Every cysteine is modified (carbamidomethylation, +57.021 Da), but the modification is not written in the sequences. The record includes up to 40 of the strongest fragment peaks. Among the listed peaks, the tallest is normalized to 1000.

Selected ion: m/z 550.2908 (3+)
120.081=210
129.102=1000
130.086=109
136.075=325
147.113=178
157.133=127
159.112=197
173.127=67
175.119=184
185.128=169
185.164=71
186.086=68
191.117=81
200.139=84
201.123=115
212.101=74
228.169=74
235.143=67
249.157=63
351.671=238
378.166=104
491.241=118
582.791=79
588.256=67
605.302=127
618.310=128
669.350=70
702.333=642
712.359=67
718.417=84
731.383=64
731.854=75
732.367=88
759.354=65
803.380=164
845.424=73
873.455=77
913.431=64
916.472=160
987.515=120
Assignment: VKYVDIQTPNQMGR (high, 90%)
Precursor error: +6.2 ppm | Matched intensity: 35% | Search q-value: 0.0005 | Protein match: Calpain-A (100119123, A0A7M7J1S0) | Position in protein: 320-333 | Organism: Nasonia vitripennis | Neutral mass: 1647.851 Da
Assignments:
175.119	y1 +R
491.241	y4 +QMG
702.333	y6 +PN
351.671	y6 2+
803.380	y7 +T
228.169	b2 +VK
718.417	b6
588.256	y5-NH3
913.431	y8-H2O
378.166	YVD internal
136.075	immonium Y

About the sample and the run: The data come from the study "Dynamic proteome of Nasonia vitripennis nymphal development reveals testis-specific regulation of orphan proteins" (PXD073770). Sample species: Nasonia vitripennis. Proteolysis: trypsin. Mass spectrometer: Q Exactive HF.